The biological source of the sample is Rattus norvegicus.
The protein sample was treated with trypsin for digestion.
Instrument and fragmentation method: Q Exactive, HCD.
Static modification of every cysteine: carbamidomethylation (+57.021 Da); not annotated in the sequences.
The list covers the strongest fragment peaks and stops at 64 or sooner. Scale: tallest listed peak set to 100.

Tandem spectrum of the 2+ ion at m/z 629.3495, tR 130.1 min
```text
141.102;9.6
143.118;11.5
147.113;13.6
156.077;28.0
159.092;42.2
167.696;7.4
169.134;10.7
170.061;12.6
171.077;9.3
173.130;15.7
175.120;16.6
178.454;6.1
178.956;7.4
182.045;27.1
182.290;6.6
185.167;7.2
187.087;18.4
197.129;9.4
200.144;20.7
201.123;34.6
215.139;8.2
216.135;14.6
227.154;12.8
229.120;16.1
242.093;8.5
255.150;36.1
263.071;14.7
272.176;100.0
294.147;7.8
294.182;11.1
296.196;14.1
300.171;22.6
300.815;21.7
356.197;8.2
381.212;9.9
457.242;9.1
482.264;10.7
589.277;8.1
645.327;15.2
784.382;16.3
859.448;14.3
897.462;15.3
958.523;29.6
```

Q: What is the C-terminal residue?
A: Residue: phenylalanine (F).

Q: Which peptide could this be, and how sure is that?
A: WIVTLYTSKF, almost certain, 99%

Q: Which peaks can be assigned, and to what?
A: 294.182 y(2), 381.212 y(3), 482.264 y(4), 645.327 y(5), 859.448 y(7), 958.523 y(8), 300.171 b(2), 272.176 a(2), 159.092 Imm-W